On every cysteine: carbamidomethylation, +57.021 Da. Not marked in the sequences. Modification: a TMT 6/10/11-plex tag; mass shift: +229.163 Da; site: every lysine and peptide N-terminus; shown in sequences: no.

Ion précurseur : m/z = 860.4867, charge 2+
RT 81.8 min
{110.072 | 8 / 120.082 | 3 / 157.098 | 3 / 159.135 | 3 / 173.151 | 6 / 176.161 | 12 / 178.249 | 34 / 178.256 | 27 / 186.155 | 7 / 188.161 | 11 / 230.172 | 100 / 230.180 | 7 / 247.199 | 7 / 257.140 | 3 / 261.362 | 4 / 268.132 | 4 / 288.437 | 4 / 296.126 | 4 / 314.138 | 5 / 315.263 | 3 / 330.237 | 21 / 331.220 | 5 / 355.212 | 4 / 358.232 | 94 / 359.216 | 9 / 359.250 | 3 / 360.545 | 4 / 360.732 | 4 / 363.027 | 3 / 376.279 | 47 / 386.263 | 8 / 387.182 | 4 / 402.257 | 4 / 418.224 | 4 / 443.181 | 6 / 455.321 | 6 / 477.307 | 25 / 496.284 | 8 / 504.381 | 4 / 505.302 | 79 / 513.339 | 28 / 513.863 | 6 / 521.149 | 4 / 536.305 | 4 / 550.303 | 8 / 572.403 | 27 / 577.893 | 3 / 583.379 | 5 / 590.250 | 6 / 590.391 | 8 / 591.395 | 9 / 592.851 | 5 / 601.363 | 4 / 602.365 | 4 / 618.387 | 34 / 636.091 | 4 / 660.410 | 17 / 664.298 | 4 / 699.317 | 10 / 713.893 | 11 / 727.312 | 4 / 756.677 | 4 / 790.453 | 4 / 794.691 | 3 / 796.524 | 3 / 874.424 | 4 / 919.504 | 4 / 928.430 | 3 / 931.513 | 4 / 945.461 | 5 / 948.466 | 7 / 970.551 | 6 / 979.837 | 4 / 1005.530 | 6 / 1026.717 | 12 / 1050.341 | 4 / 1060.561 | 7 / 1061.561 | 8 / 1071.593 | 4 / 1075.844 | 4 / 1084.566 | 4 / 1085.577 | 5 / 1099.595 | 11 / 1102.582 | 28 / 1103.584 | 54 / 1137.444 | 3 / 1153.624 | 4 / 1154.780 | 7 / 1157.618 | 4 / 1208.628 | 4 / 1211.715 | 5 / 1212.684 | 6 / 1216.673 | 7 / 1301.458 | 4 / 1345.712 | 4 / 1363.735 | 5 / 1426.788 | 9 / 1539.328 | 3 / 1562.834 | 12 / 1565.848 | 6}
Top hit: QFIPSEEFHK
Assignment confidence: confident, 99%
Modifications: only the fixed ones | Elemental formula: C75[13C]8H124N16[15N]2O21 | Mass error: +11.1 ppm | Share of listed intensity explained: 52% | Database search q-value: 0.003 | Protein's organism: Desulfitobacterium hafniense | Measured neutral mass: 1718.959 Da | Residues whose order the peaks leave open: S5-E6
What each peak is: {"376.279": "y1 +K", "513.339": "y2 +H", "660.410": "y3 +F", "1005.530": "y6 +SEE", "1102.582": "y7 +P", "358.232": "b1 +Q", "505.302": "b2 +F", "618.387": "b3 +I", "931.513": "b6 +PSE", "1060.561": "b7 +E", "359.250": "y1-NH3", "1084.566": "y7-H2O", "1345.712": "y9-NH3", "601.363": "b3-NH3", "330.237": "a1", "477.307": "a2", "590.391": "a3", "296.126": "PSE-H2O internal", "314.138": "PSE internal", "443.181": "PSEE internal", "590.250": "PSEEF internal", "727.312": "PSEEFH internal", "110.072": "immonium H", "120.082": "immonium F", "230.172": "whole tag", "1061.561": "b7 13C", "1085.577": "y7-H2O 13C"}

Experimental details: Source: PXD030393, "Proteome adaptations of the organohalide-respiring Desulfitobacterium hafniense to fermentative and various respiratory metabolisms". Organism(s): Desulfitobacterium hafniense DCB-2. Sample details: strain: DCB-2; material: cells; extract: OFF-Gel peptide fraction; fraction: 06. The sample was digested using trypsin. Instrument and fragmentation method: Orbitrap Fusion Lumos, HCD.